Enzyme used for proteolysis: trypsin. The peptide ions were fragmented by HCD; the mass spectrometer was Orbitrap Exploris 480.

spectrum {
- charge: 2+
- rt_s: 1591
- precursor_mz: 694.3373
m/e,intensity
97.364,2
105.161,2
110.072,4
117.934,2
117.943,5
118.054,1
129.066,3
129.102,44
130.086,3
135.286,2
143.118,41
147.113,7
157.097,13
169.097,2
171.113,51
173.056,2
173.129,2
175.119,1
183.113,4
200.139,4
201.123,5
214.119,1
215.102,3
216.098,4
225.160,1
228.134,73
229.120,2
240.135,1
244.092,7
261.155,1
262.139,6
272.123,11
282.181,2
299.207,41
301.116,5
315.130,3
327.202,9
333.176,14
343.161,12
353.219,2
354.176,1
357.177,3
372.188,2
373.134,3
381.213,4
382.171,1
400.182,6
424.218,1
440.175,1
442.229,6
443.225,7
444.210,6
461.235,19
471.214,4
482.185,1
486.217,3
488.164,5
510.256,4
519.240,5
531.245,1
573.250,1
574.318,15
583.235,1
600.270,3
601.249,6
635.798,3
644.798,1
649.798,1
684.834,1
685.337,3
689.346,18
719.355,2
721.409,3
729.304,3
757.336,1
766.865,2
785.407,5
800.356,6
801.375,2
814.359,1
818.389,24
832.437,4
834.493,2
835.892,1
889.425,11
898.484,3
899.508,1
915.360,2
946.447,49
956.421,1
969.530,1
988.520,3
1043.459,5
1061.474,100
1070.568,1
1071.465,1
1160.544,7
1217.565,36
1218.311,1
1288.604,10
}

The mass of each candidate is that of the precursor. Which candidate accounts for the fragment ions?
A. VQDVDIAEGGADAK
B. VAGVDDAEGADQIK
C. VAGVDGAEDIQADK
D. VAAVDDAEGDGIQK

Selected: C, VAGVDGAEDIQADK.

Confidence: 99%
Assignments: 1061.474: y(10); 228.134: b(3); 171.113: b(2); 946.447: y(9); 129.102: y(1)-H2O; 299.207: a(4); 143.118: a(2); 1217.565: y(12); 818.389: y(7); 461.235: y(4); 689.346: y(6); 574.318: y(5); 333.176: y(3); 157.097: int(GV); 343.161: int(AGVD); 272.123: int(GVD); 889.425: y(8); 1288.604: y(13); 327.202: b(4); 443.225: y(4)-H2O; 1160.544: y(11); 244.092: int(DGA); 147.113: y(1); 262.139: y(2); 444.210: y(4)-NH3; 442.229: b(5); 1043.459: y(10)-H2O; 201.123: int(DI-CO); 200.139: a(3); 635.798: y(13)-H2O^2; 130.086: y(1)-NH3; 129.066: int(AG); 373.134: int(DGAE); 215.102: int(VD); 486.217: int(EDIQ); 685.337: parent-H2O^2; 357.177: int(DIQ); 315.130: int(QAD); 173.056: int(DG); 229.120: int(DI); 644.798: y(13)^2; 531.245: y(10)^2; 814.359: b(9); 424.218: b(5)-H2O